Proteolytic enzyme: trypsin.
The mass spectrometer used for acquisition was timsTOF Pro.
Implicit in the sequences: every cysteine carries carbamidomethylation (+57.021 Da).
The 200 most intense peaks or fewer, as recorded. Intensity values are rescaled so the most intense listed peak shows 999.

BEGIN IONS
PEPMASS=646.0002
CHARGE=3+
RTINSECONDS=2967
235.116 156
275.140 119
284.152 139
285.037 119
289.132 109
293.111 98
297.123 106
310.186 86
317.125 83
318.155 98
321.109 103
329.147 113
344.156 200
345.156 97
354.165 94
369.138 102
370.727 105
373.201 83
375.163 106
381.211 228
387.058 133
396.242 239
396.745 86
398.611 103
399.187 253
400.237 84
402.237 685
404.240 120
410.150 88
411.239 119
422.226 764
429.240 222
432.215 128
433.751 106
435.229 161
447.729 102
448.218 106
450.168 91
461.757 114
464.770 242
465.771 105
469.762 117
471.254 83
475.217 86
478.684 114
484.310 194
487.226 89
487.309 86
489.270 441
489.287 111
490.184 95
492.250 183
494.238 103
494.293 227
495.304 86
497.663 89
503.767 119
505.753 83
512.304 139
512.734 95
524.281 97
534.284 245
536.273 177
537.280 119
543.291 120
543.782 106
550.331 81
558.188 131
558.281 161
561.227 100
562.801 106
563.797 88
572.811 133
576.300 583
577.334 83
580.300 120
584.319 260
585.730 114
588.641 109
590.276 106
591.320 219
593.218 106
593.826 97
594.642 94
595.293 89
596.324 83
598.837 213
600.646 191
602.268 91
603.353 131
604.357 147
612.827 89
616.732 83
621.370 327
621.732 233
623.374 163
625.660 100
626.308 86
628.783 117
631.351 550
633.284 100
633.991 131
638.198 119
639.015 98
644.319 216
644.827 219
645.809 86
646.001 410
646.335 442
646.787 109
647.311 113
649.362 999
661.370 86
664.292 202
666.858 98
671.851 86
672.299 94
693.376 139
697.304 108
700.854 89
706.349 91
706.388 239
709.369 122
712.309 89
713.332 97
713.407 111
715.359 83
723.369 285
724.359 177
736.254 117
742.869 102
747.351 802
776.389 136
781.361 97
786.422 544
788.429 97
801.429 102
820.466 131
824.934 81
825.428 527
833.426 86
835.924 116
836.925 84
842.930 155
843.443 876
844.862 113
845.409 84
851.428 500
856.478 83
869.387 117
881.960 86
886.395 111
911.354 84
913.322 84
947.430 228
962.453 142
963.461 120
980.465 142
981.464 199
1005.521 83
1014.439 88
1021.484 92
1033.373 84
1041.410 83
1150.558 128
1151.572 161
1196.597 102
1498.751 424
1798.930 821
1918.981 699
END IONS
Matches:
* HPTVTIHGIEGAFSSPGTK (confidence 99%)
Modified residues: none
Monoisotopic mass: 1934.9850 Da
Intensity explained: 43%
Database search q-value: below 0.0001
Neutral mass: 1934.979 Da
Order not fixed by the main ion series: T3-V4, G11-A12, P16-K19
Fragment annotation:
  235.12 b2
  318.16 b3-H2O
  329.15 int(SSPG)
  402.24 y4
  422.23 b8^2
  435.23 b4
  469.76 b9-H2O^2
  471.25 y5-H2O
  489.27 y5
  512.30 int(PTVTI)
  534.28 b10-H2O^2
  536.27 b5
  537.28 b5 13C
  543.29 b10^2
  558.28 y6-H2O
  562.80 b11-H2O^2
  576.30 y6
  621.37 a6
  631.35 b6-H2O
  644.32 y13^2
  646.00 precursor^3
  646.34 precursor^3 13C
  649.36 b6
  671.85 b13-H2O^2
  700.85 y14^2
  706.35 y7-NH3
  715.36 b14-H2O^2
  723.37 y7
  724.36 b14^2
  742.87 y15-NH3^2
  776.39 y8-H2O
  786.42 b7
  825.43 b8-H2O
  833.43 y9-H2O
  835.92 b17-H2O^2
  842.93 y17-NH3^2
  843.44 b8
  851.43 y9
  962.45 y10-H2O
  963.46 y10-H2O 13C
  980.47 y10
  1150.56 y12
  1151.57 y12 13C
  1798.93 y18